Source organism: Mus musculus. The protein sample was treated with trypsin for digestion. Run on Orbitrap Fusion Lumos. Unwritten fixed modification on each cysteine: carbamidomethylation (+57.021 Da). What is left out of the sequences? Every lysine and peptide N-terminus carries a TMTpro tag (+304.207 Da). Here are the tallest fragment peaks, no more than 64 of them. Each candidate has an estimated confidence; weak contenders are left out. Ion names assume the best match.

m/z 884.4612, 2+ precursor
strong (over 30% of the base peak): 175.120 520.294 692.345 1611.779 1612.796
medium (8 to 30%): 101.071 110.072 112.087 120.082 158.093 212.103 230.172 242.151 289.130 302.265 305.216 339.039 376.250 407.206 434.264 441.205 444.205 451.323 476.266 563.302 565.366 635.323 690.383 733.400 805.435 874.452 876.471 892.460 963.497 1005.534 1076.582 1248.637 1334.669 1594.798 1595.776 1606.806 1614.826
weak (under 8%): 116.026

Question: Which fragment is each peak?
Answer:
ion	m/z
y1 +R	175.120
y3 +TM	407.206
y4 +I	520.294
y5 +D	635.323
y7 +LQ	876.471
y8 +S	963.497
y9 +L	1076.582
y11 +EE	1334.669
b1 +E	434.264
b2 +E	563.302
b3 +E	692.345
b4 +L	805.435
b5 +S	892.460
b6 +L	1005.534
b8 +QD	1248.637
y1-NH3	158.093
y2-NH3	289.130
b5-H2O	874.452
internal LQ	242.151
immonium Q	101.071
immonium R-NH3	112.087
whole tag	305.216

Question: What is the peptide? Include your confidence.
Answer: EEELSLQDITMR - confident, 99%

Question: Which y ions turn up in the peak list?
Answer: y1, y3, y4, y5, y7, y8, y9 and y11.

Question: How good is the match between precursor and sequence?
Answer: A theoretical m/z of 884.4595 puts the error at +1.9 ppm.

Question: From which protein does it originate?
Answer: Actin-binding protein WASF1 (Wasf1, Q8R5H6), residues 87 to 98.